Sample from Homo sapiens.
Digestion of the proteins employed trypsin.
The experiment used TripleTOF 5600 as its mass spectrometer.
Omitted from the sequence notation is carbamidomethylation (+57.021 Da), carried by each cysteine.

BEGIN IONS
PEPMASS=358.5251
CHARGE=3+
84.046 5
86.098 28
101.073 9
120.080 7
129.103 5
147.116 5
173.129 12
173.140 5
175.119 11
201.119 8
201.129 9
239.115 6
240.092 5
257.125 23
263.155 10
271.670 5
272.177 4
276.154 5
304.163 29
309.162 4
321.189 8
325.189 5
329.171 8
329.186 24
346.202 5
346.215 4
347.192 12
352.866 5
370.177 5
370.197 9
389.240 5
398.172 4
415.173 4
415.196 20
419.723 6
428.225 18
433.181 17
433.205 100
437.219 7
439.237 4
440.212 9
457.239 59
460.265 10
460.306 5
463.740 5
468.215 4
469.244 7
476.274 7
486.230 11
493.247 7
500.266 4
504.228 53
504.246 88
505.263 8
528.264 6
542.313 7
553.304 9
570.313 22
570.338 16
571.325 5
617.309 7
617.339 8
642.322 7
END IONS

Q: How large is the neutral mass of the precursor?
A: The m/z less the proton mass (1.00728), all multiplied by 3, is 1072.553 Da.

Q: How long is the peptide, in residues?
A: 9 residues.

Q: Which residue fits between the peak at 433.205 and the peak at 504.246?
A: Here the gap is 71.041, a match for alanine (A) with its residue mass of 71.037.

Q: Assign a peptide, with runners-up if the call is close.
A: SLQQLAEER, probability 99%

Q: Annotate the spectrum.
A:
175.119	y1
304.163	y2
433.205	y3
504.246	y4
309.162	y5++
437.219	y7++
329.186	b3
457.239	b4
415.196	y3-H2O
486.230	y4-H2O
428.225	y7-H2O++
439.237	b4-H2O
440.212	b4-NH3
553.304	b5-NH3
173.129	a2
257.125	internal QQ
86.098	immonium L/I

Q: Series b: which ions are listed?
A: b3 and b4.

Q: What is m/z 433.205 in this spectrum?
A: The peak at m/z 433.205 is assigned to y3, which represents the last 3 residues (EER), charge 1+.